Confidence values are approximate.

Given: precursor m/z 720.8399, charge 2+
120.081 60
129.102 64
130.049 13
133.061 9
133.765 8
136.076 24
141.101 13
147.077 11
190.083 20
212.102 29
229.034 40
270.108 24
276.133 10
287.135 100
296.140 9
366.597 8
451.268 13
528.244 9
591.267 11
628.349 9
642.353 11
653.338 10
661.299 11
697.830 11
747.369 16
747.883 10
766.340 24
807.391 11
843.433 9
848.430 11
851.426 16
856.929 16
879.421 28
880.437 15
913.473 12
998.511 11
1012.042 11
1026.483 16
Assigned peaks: 287.14 = y(3), 120.08 = imm F, 879.42 = b(7), 270.11 = y(3)-NH3, 766.34 = b(6), 190.08 = y(2), 1026.48 = b(8), 851.43 = a(7)
Assignment: KAC(cam)C(cam)VFIFQPNG, good
Elemental formula: C64H97N17O17S2
Precursor mass error: -2.6 ppm
Bond coverage: 5 of 11
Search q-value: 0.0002
Protein match: Tripartite motif-containing protein 2 (TRIM2, Q9C040)
Protein positions: 595-606
Observed mass: 1439.665 Da
Order not fixed by the main ion series: K1-F6, N11-G12

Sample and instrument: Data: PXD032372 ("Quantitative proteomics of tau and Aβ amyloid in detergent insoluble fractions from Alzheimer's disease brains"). Organism: Homo sapiens. The sample: material: frontal cortex; clinical group: Alzheimer's disease. The proteins underwent Lys-N digestion. Spectra from Orbitrap Eclipse, fragmentation method HCD.